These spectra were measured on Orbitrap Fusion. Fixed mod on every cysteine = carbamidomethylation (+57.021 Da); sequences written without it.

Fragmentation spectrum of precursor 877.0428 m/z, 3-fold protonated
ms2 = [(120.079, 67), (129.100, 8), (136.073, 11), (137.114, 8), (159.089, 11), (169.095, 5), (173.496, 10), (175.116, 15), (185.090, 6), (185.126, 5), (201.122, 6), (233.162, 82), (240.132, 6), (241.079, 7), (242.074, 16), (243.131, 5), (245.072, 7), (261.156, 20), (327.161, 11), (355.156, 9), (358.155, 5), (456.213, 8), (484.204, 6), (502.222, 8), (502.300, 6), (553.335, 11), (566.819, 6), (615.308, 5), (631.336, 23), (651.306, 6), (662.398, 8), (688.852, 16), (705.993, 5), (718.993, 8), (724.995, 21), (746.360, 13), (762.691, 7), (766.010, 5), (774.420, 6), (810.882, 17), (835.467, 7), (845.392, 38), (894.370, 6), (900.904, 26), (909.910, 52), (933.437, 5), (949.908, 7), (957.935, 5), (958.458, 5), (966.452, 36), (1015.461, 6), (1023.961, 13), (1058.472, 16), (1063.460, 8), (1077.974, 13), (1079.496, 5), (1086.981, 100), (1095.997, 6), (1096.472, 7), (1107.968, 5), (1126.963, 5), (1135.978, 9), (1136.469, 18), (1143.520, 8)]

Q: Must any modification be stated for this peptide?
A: Yes (phosphorylation on S4 and phosphorylation on S8).

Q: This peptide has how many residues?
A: A total of 21 residues.

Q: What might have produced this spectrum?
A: FLGS(+79.97)DLES(+79.97)EDDEELVEAFLRR
Confidence: high

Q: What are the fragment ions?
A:
120.079 Imm-F
175.116 y_1
233.162 a_2
243.131 internal LE
245.072 internal ED
261.156 b_2
358.155 internal DLE
502.222 b_5-H3PO4
502.300 y_8^2
566.819 y_9^2
615.308 b_6-H3PO4
631.336 y_10^2
662.398 y_5
688.852 y_11^2
746.360 y_12^2
774.420 y_6-NH3
810.882 y_13^2
845.392 y_14-H3PO4^2
894.370 y_14^2
909.910 y_15-H3PO4^2
949.908 y_15-H2O^2
966.452 y_16-H3PO4^2
1015.461 y_16^2
1023.961 y_17-H3PO4^2
1135.978 y_19-H3PO4^2
1136.469 y_19-H3PO4^2 iso1

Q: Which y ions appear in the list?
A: y1, y5, y8, y9, y10, y11, y12, y13, y14 and y16.

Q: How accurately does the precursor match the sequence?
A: Using the theoretical m/z of 877.0417, one obtains an error of +1.2 ppm.